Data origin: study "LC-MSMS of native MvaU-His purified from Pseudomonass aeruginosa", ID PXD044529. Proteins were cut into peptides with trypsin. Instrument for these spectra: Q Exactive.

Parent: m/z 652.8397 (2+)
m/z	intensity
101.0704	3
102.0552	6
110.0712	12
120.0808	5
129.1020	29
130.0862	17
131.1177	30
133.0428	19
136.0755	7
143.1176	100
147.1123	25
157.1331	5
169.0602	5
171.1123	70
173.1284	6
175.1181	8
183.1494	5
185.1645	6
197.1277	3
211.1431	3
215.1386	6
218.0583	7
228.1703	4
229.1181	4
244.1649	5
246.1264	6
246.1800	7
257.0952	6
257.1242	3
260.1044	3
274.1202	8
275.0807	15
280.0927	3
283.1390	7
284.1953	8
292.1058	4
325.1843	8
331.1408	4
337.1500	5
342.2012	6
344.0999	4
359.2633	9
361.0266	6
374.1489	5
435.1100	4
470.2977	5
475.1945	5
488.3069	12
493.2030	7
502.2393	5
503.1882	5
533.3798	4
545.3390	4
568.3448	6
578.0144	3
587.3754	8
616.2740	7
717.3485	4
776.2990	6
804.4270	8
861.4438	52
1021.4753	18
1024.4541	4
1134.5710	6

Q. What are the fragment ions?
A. {"y(1)": 147.1123, "y(2)": 246.1800, "y(3)": 359.2633, "y(4)": 488.3069, "y(5)": 587.3754, "y(7)": 804.4270, "y(8)": 861.4438, "y(9)": 1021.4753, "y(10)": 1134.5710, "b(2)": 171.1123, "b(3)": 284.1953, "y(1)-H2O": 129.1020, "y(1)-NH3": 130.0862, "y(2)-H2O": 228.1703, "y(4)-H2O": 470.2977, "y(9)-H2O^2+": 502.2393, "a(2)": 143.1176, "int C[Carbamidomethyl]G": 218.0583, "int VE": 229.1181, "int LC[Carbamidomethyl]-CO": 246.1264, "int C[Carbamidomethyl]V": 260.1044, "int LC[Carbamidomethyl]": 274.1202, "int C[Carbamidomethyl]GG": 275.0807, "int LC[Carbamidomethyl]G": 331.1408, "int VEL": 342.2012, "int GGC[Carbamidomethyl]V": 374.1489, "int C[Carbamidomethyl]GGC[Carbamidomethyl]": 435.1100, "Imm-E": 102.0552, "Imm-C(cam)": 133.0428}

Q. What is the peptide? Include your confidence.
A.
  AVLC[Carbamidomethyl]GGC[Carbamidomethyl]VELVK (prob. 99%)